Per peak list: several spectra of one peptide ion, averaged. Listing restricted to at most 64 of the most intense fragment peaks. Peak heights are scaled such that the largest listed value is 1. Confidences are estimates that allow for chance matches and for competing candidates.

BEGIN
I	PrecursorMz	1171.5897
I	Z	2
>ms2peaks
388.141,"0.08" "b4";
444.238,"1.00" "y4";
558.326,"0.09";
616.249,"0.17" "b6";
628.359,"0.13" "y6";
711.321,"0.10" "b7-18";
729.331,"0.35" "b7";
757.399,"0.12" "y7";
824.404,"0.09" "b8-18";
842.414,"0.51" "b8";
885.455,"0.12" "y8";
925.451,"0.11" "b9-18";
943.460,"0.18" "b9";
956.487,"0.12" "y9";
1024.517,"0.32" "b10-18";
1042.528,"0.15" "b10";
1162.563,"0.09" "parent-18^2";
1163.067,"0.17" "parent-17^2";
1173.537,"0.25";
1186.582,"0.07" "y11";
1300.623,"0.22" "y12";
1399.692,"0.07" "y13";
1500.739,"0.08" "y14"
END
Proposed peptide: DGSQLDLLTVNETAQEALPEAK
Confidence: confident, 99%
Calculated mass: 2341.1649 Da | Explained intensity: 93%

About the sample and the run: The sample is from Zea mays. How were the ions fragmented? By CID.